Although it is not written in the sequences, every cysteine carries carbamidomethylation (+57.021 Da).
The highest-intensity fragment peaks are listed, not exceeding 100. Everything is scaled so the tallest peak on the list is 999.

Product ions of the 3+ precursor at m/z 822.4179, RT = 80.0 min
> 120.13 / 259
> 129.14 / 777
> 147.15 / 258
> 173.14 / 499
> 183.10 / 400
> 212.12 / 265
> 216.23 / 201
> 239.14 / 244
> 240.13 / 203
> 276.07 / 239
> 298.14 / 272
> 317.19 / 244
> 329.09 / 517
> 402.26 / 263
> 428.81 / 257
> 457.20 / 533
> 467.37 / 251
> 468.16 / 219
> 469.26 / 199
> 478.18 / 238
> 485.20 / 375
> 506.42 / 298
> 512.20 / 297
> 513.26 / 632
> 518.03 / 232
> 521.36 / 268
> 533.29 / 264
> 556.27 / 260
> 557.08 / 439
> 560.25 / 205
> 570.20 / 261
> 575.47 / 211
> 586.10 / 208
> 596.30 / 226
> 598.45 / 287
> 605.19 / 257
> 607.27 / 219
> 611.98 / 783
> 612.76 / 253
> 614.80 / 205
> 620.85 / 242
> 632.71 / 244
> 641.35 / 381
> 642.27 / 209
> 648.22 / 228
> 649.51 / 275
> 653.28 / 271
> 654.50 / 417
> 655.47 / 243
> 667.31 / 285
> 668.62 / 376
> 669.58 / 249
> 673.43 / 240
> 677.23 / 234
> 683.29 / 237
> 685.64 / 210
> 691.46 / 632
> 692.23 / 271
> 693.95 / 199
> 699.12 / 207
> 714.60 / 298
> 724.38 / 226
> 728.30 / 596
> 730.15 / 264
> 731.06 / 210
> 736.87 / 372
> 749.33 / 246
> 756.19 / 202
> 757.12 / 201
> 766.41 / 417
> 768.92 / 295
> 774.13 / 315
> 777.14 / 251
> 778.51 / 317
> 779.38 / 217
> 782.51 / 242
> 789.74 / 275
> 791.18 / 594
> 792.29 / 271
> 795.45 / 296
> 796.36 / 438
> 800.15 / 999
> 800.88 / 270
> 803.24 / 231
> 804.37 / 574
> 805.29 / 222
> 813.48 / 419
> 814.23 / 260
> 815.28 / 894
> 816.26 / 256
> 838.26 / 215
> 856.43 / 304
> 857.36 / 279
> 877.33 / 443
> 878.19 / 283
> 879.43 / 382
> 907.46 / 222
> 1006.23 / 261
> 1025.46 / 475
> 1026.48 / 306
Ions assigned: [(147.15, "y1 +K"), (478.18, "y4 +EDS"), (641.35, "y5 +Y"), (728.30, "y6 +S"), (815.28, "y7 +S"), (1025.46, "y9 +PL"), (329.09, "b3 +SLK"), (457.20, "b4 +Q"), (667.31, "b6 +PL"), (796.36, "b7 +E"), (506.42, "b9^2 +QS"), (620.85, "b11^2 +QT"), (677.23, "b12^2 +I"), (129.14, "y1-18"), (183.10, "b2-18"), (907.46, "b8-17"), (173.14, "a2"), (642.27, "y5 M+1"), (816.26, "y7 M+1"), (1026.48, "y9 M+1")]
Peptide: SLKQPLEQSQTISPLSSYEDSK
Estimated confidence: 0.99
Modifications: none
Formula: C106H173N27O40
Calculated mass: 2464.2333 Da
Matched intensity: 25%
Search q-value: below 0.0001

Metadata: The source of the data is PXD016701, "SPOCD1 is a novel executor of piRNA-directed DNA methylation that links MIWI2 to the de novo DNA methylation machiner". Sampled organism(s): Mus musculus. Recorded for this sample: material: foetal testis; time: embryonic day 16.5; genotype: wild type; treatment: benzonase; extract: anti-HA immunoprecipitation. Proteins were subjected to digestion with trypsin. These are HCD spectra acquired on Orbitrap Fusion Lumos. Fragment m/z values are accurate only to about 0.5.